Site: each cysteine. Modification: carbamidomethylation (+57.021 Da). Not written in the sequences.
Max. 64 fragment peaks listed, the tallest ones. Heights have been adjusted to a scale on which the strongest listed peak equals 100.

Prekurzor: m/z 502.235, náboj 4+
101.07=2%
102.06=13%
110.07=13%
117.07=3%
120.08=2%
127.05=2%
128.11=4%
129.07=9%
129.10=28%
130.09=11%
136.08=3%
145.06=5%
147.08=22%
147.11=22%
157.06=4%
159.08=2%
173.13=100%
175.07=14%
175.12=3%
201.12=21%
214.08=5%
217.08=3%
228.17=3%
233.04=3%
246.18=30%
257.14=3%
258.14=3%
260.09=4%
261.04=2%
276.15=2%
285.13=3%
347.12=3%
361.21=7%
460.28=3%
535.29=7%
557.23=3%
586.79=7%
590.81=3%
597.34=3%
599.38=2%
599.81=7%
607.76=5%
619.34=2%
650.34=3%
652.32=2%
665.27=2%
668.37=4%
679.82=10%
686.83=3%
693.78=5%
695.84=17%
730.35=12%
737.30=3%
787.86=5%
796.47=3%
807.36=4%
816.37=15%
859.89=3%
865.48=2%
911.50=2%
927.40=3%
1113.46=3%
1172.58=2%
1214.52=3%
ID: SLSSGDTGECTDKAHVDVK
Estimated probability: 99%
Next best: none in contention
Molecular formula: C80H132N24O34S
Monoisotopic mass: 2004.9058 Da
Intensity explained: 76%
Precursor neutral mass: 2004.911 Da
Residues whose order the peaks leave open: S1-L2, G8-E9, C10-T11
Fragment ions: 147.11 = y1+ | 246.18 = y2+ | 361.21 = y3+ | 460.28 = y4+ | 597.34 = y5+ | 668.37 = y6+ | 796.47 = y7+ | 911.50 = y8+ | 1172.58 = y10+ | 586.79 = y10++ | 679.82 = y12++ | 730.35 = y13++ | 787.86 = y14++ | 816.37 = y15++ | 859.89 = y16++ | 201.12 = b2+ | 129.10 = y1-H2O+ | 130.09 = y1-NH3+ | 228.17 = y2-H2O+ | 807.36 = y15-H2O++ | 173.13 = a2+ | 117.07 = internal SG-CO | 127.05 = internal SG-H2O | 145.06 = internal SG | 147.08 = internal SS-CO | 157.06 = internal SS-H2O | 159.08 = internal TG | 175.07 = internal SS | 217.08 = internal DT | 260.09 = internal SGD | 347.12 = internal SSGD | 102.06 = E immonium | 110.07 = H immonium

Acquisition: The protease used was trypsin. The instrument in this experiment was Q Exactive HF-X.